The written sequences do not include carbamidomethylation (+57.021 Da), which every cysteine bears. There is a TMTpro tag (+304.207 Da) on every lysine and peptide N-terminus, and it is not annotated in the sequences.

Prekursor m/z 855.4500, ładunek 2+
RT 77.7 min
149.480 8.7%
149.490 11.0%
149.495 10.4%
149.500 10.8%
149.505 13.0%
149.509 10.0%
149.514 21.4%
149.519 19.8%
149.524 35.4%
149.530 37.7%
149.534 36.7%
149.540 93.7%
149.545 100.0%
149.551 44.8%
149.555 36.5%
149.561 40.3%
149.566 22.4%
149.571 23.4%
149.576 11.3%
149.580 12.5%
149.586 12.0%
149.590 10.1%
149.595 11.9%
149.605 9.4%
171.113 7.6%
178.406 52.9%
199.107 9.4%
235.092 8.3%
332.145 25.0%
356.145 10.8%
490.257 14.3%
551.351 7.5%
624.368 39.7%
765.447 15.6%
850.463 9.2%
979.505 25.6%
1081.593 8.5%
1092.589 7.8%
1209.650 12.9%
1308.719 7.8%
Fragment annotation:
m/z 235.09: y2
m/z 332.15: y3
m/z 551.35: b2
m/z 765.45: b4
Suggested sequence: FVVDLSDQVAPTD
Estimated confidence: about even, 45%
Other candidates: nothing close
Measured neutral mass: 1708.885 Da

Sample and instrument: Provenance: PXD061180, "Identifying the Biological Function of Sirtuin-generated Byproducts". Species sampled: Homo sapiens. Conditions of this sample: strain: HCT116; material: cell lysate; extract: soluble fraction after 48-58 °C heat gradient; multiplexed treatments: water control, O-acetyl-ADP-ribose, ADP-ribose, nicotinamide, NAD, AMP (1 mM each). Proteolysis was carried out with trypsin. Acquisition: HCD on Orbitrap Fusion Lumos.